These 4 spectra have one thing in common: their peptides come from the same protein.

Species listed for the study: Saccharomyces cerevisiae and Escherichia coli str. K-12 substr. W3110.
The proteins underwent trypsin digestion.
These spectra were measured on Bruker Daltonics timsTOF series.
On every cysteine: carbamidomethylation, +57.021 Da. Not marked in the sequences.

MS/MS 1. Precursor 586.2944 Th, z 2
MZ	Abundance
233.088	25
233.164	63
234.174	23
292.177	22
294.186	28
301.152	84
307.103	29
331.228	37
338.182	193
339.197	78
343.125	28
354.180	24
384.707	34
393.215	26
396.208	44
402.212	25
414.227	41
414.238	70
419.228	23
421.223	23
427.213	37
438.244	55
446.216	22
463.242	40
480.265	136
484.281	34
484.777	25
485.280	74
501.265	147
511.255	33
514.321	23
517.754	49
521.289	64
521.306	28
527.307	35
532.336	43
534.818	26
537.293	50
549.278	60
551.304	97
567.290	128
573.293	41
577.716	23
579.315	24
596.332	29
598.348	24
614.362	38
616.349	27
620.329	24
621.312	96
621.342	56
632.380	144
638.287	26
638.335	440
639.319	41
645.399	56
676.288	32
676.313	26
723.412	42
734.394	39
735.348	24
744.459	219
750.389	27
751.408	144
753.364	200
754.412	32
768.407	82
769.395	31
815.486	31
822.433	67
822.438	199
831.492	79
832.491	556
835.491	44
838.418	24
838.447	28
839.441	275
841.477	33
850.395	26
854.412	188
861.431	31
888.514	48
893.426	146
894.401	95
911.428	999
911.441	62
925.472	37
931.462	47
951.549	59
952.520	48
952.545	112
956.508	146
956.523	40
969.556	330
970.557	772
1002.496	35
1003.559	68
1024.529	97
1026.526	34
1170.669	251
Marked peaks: {"y4": 480.265, "y5": 551.304, "y6": 638.335, "y7": 753.364, "y8": 854.412, "y9": 911.428, "y10": 1024.529, "b4": 419.228, "y4-NH3": 463.242, "y6-H2O": 620.329, "y6-NH3": 621.312, "y7-H2O": 735.348, "y9-H2O": 893.426, "y9-NH3": 894.401, "a2": 233.164}
Plausible peptides:
1. FLGTDSAPHAR	almost certain

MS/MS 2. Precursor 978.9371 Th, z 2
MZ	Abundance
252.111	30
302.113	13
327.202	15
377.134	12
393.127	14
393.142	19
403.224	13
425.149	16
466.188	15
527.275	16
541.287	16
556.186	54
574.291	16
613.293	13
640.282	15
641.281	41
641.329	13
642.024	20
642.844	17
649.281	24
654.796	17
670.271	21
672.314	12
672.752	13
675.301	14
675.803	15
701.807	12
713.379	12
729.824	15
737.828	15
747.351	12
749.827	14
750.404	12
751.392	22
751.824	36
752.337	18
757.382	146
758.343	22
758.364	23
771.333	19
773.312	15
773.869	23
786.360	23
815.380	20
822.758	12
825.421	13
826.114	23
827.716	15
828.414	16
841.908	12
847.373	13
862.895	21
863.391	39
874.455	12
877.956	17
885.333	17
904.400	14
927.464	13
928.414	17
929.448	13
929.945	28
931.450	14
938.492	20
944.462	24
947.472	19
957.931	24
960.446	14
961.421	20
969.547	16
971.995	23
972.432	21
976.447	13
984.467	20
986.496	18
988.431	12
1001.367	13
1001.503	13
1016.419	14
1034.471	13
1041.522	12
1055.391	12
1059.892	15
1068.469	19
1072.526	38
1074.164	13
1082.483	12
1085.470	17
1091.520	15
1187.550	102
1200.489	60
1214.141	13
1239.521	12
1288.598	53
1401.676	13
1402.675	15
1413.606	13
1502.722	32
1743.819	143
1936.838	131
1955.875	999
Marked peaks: {"y6": 757.382, "y9": 1072.526, "y10": 1187.550, "y11": 1288.598, "y12": 1401.676, "y14 2+": 862.895, "b3": 393.127, "b4": 556.186, "b7": 885.333, "b9": 1085.470, "b10": 1200.489, "y13-H2O 2+": 773.869, "y15-H2O 2+": 904.400, "y14 2+ isotope": 863.391, "y12 isotope": 1402.675}
Plausible peptides:
1. MTCYLTDSLDPNELER	almost certain

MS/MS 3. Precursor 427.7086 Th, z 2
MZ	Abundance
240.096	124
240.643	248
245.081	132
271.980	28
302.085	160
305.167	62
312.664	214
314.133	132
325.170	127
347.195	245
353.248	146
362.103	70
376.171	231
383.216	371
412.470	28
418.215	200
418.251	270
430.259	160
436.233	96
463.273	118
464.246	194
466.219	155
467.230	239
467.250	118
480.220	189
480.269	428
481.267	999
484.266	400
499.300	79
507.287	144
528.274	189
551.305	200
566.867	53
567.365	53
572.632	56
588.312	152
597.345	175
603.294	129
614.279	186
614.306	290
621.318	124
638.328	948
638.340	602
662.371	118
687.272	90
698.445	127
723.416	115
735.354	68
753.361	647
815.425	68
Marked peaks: {"y3": 383.216, "y4": 480.269, "y5": 551.305, "y6": 638.340, "y7": 753.361, "y6-NH3": 621.318, "y7-H2O": 735.354}
Plausible peptides:
1. TDSAPHAR	almost certain

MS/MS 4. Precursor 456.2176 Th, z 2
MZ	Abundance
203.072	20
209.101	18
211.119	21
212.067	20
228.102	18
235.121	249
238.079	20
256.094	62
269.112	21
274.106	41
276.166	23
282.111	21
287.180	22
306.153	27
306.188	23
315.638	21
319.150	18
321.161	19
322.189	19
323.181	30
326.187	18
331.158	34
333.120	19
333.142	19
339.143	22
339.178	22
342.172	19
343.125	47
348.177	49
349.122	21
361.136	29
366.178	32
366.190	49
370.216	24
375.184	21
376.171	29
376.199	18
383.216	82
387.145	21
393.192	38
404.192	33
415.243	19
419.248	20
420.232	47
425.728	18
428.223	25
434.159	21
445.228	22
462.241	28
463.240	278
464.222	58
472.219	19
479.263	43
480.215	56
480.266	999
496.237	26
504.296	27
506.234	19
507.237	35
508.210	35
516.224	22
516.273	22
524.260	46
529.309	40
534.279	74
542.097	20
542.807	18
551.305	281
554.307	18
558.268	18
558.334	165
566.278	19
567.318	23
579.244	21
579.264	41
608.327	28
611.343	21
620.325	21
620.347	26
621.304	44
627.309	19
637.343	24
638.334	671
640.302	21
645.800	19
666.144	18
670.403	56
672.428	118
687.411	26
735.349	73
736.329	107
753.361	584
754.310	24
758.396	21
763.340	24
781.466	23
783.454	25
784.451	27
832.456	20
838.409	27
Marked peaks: {"y3": 383.216, "y4": 480.266, "y5": 551.305, "y6": 638.334, "y7": 753.361, "b3": 274.106, "b4": 361.136, "y3-NH3": 366.190, "y4-NH3": 463.240, "y5-NH3": 534.279, "y6-H2O": 620.325, "y6-NH3": 621.304, "y7-H2O": 735.349, "y7-NH3": 736.329, "b3-H2O": 256.094, "b4-H2O": 343.125, "a4": 333.142, "int. HA": 209.101, "int. PH": 235.121, "int. APH": 306.153}
Plausible peptides:
1. GTDSAPHAR	almost certain

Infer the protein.
Dihydroorotase (pyrC, Q8X8N8, Escherichia coli).

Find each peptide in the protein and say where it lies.
MTCYLTDSLDPNELER (77-92), FLGTDSAPHAR (247-257), GTDSAPHAR (249-257), TDSAPHAR (250-257).

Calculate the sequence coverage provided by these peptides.
A total of 27 of 348 residues (8%).